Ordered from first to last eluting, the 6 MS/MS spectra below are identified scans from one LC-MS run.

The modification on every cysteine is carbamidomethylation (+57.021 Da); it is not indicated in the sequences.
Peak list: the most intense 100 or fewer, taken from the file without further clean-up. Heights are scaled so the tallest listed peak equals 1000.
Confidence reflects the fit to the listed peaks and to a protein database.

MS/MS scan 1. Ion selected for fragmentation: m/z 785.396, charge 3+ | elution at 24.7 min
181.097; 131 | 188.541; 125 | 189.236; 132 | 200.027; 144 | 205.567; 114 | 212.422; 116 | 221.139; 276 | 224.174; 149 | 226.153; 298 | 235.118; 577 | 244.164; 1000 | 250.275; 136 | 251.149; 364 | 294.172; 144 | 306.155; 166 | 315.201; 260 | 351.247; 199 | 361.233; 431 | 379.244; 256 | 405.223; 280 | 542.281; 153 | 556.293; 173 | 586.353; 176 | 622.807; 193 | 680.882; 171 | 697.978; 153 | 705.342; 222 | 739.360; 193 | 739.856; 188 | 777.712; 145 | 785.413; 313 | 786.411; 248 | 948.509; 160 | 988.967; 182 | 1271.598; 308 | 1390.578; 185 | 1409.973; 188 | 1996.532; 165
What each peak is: 244.164 -> y2, 315.201 -> y3, 586.353 -> y6, 948.509 -> y9, 556.293 -> y10^2+, 1271.598 -> y11, 379.244 -> b3, 739.360 -> b12^2+, 226.153 -> y2-H2O, 224.174 -> b2-H2O, 361.233 -> b3-H2O, 351.247 -> a3, 235.118 -> int(HP), 251.149 -> int(LH), 306.155 -> int(PHA), 405.223 -> int(PHAV), 542.281 -> int(PHAVH), 705.342 -> int(PHAVHY), 739.856 -> b12^2+ M+1
Likeliest peptide: KLHPHAVHYCYAYQLGTAPK
Chance of being right: 90%
Theoretical neutral mass: 2353.1790 Da; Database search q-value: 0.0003; Source protein: Impact N-terminal domain-containing protein (Fjoh_0003, A5FP26); Taxon: Flavobacterium johnsoniae

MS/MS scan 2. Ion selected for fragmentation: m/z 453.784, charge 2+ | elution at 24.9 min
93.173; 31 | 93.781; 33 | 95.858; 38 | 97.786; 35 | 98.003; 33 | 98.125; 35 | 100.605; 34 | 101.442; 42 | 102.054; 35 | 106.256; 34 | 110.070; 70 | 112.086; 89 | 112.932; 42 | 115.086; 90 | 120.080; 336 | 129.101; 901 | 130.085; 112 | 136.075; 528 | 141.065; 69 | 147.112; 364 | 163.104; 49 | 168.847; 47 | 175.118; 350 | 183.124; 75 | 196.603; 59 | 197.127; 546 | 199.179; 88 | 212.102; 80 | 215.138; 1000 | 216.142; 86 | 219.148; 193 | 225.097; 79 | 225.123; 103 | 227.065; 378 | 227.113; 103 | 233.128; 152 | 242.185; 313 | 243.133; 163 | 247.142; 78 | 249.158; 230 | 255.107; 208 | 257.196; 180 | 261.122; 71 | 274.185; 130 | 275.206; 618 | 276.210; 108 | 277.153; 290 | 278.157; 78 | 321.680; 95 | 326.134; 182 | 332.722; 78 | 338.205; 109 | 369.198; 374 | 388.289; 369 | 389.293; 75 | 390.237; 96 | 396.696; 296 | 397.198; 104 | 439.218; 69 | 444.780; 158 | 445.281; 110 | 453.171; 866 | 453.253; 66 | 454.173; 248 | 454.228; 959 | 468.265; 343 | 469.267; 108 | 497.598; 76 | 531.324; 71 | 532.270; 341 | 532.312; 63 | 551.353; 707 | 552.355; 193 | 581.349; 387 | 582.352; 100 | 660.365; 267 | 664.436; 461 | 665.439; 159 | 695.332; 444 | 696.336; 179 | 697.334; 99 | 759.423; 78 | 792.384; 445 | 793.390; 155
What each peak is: 147.112 -> y1, 275.206 -> y2, 388.289 -> y3, 551.353 -> y4, 664.436 -> y5, 332.722 -> y5^2+, 243.133 -> b2, 129.101 -> y1-H2O, 130.085 -> y1-NH3, 257.196 -> y2-H2O, 225.123 -> b2-H2O, 338.205 -> b3-H2O, 102.054 -> a1, 215.138 -> a2, 444.780 -> precursor-H2O^2+, 390.237 -> int(LLY), 136.075 -> Y immonium, 216.142 -> a2 M+1, 276.210 -> y2 M+1, 389.293 -> y3 M+1, 445.281 -> precursor-H2O^2+ M+1, 552.355 -> y4 M+1, 665.439 -> y5 M+1
Likeliest peptide: ELLYIKK
Chance of being right: 90%
Theoretical neutral mass: 905.5586 Da; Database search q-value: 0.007

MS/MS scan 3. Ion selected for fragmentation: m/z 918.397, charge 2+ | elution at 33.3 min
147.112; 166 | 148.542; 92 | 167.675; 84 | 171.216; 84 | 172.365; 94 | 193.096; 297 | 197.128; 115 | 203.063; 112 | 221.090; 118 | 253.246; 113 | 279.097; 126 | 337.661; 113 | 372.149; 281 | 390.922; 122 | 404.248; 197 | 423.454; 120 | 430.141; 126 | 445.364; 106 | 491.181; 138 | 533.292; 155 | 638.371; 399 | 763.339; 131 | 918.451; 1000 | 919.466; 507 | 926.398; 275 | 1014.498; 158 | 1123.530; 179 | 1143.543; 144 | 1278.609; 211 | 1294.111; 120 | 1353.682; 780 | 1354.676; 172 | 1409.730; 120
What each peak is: 147.112 -> y1, 404.248 -> y4, 533.292 -> y5, 763.339 -> y7, 926.398 -> y8, 221.090 -> b2, 1278.609 -> y12-CH4SO, 193.096 -> a2
Likeliest peptide: GYDSAGVM(+15.99)LYDDESGIK
Chance of being right: 90%
Theoretical neutral mass: 1834.7931 Da; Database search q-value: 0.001; Source protein: Glutamine--fructose-6-phosphate aminotransferase [isomerizing] (glmS, A5FLQ7); Taxon: Flavobacterium johnsoniae

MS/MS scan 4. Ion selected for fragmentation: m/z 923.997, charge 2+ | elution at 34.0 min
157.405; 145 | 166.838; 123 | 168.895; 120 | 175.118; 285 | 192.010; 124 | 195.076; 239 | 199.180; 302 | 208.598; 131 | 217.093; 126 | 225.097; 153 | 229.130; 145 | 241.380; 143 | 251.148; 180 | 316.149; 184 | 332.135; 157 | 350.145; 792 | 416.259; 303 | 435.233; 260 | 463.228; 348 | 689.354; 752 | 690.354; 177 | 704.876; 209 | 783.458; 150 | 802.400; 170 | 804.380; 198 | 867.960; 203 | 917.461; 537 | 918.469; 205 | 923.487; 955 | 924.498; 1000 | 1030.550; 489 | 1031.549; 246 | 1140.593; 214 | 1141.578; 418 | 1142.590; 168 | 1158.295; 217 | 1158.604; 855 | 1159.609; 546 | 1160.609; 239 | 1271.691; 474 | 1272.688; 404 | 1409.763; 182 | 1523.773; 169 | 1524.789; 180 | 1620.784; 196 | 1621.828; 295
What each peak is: 175.118 -> y1, 416.259 -> y4, 689.354 -> y7, 804.380 -> y8, 917.461 -> y9, 1030.550 -> y10, 1158.604 -> y11, 1271.691 -> y12, 704.876 -> y13^2+, 1523.773 -> y14, 229.130 -> y2-NH3, 1140.593 -> y11-H2O, 1141.578 -> y11-NH3, 802.400 -> y15-NH3^2+, 199.180 -> a2, 251.148 -> int(HI), 316.149 -> int(IDS), 350.145 -> int(PDH), 463.228 -> int(LPDH), 690.354 -> y7 M+1, 918.469 -> y9 M+1, 1031.549 -> y10 M+1, 1142.590 -> y11-NH3 M+1, 1159.609 -> y11 M+1, 1160.609 -> y11 M+2, 1272.688 -> y12 M+1, 1524.789 -> y14 M+1
Likeliest peptide: ILPDHIQIIDSGEAVAR
Chance of being right: 99%
Theoretical neutral mass: 1845.9949 Da; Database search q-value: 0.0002; Source protein: Glutamate racemase (murI, A5FJA0); Taxon: Flavobacterium johnsoniae

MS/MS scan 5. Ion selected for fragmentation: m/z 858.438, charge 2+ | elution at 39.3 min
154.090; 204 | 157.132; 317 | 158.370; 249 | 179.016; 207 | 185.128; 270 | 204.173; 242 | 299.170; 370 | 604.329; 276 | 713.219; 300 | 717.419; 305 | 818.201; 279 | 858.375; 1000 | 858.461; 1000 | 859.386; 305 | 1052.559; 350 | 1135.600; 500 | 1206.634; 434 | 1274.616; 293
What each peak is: 604.329 -> y6, 717.419 -> y7, 1052.559 -> y10, 185.128 -> b2, 299.170 -> b3, 1135.600 -> y11-CH4SO, 1206.634 -> y12-CH4SO, 157.132 -> a2
Likeliest peptide: AINFAM(+15.99)TSFLTTGGIR
Chance of being right: 90%
Theoretical neutral mass: 1714.8712 Da; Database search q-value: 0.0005; Source protein: Candidate beta-glycosyltransferase Glycosyltransferase family 2 (Fjoh_3463, A5FE90); Taxon: Flavobacterium johnsoniae

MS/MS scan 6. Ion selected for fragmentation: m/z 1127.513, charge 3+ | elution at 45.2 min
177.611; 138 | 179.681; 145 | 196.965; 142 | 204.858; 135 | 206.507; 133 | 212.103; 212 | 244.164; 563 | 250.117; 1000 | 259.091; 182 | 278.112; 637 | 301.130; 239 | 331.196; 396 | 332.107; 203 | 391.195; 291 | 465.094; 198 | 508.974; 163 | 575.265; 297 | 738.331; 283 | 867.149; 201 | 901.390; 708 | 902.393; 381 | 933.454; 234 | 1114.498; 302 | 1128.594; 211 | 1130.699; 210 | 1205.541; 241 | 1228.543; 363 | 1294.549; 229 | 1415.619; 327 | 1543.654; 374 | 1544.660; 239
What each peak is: 244.164 -> y2, 331.196 -> y3, 575.265 -> y5, 738.331 -> y6, 901.390 -> y7, 1114.498 -> y9, 1228.543 -> y10, 1543.654 -> y12, 278.112 -> b2, 391.195 -> b3, 1294.549 -> b11, 250.117 -> a2, 259.091 -> int(EE), 301.130 -> int(WN), 332.107 -> int(DES), 902.393 -> y7 M+1, 1544.660 -> y12 M+1
Likeliest peptide: NYLEGDEESKEFAVLLEWNNVYYDESPK
Chance of being right: 90%
Theoretical neutral mass: 3379.5408 Da; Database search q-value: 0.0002; Source protein: Nitrilase/cyanide hydratase and apolipoprotein N-acyltransferase (Fjoh_0869, A5FLL0); Taxon: Flavobacterium johnsoniae

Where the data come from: This sample is of Flavobacterium johnsoniae UW101 origin. Sample conditions: strain: UW101; material: soluble fraction; extract: SDS-PAGE gel bands, trypsin digest. Peptides were produced with trypsin as the protease. Note that the instrument was Orbitrap Fusion Lumos.